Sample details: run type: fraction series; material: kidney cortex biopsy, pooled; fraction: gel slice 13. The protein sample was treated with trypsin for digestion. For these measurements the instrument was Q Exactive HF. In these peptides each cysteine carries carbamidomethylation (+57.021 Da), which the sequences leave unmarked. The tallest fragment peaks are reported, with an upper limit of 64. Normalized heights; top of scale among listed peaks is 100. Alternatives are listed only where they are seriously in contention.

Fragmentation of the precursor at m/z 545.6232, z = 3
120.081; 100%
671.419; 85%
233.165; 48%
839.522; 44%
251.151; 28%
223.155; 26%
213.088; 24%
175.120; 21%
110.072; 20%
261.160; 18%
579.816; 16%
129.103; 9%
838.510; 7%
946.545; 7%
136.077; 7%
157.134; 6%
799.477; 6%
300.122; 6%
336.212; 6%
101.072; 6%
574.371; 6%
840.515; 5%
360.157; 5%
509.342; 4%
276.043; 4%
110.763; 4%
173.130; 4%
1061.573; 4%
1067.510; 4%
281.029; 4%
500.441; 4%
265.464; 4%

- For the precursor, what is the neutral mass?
  The calculation (m/z − 1.00728) × 3 returns 1633.848 Da.

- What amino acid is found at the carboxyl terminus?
  Arginine (R)

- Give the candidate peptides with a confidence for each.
  1) FLESPDFQPSIAKR	firm

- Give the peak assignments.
  101.072: Imm-Q; 120.081: Imm-F; 175.120: y(1); 213.088: int PD; 233.165: a(2); 261.160: b(2); 336.212: y(6)^2; 360.157: int PDF; 574.371: y(5); 579.816: y(10)^2; 671.419: y(6); 799.477: y(7); 946.545: y(8); 1061.573: y(9)